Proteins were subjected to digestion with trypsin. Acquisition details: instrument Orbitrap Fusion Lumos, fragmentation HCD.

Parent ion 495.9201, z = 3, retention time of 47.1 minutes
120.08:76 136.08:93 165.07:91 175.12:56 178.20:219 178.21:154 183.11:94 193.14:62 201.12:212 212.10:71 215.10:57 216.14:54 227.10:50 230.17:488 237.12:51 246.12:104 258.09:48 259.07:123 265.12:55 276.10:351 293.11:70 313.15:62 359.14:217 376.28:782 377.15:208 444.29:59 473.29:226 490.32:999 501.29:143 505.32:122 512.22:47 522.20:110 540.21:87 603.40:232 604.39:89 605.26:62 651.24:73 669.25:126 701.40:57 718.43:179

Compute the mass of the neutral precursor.
1484.738 Da, where the mass equals 3 times (m/z − 1.00728).

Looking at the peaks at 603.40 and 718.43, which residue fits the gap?
For a gap of 115.03, the match is aspartate (D), with residue mass 115.03.

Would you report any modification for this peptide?
Yes, it bears oxidation on M1 and a TMT 6/10/11-plex tag on K10.

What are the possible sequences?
{"M[Oxidation]QTYEVDLNK[TMT6plex]": "99%"}

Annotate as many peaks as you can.
y1 (376.28) | y2 (490.32) | y3 (603.40) | y4 (718.43) | b2 (276.10) | b3 (377.15) | b4 (540.21) | b5 (669.25) | y2-NH3 (473.29) | y4-NH3 (701.40) | b2-CH4SO (212.10) | b2-H2O (258.09) | b2-NH3 (259.07) | b3-CH4SO (313.15) | b3-H2O (359.14) | b4-H2O (522.20) | b5-CH4SO (605.26) | b5-H2O (651.24) | a4 (512.22) | internal VD (215.10) | internal TY-CO (237.12) | internal TY (265.12) | internal YE (293.11) | imm(Y) (136.08) | whole tag (230.17)

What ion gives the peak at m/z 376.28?
At m/z 376.28: y1, corresponding to the last residue (K), charge 1+.

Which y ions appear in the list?
y1, y2, y3 and y4.

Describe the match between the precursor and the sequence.
Error in ppm: +0.1 (calculated m/z 495.9201).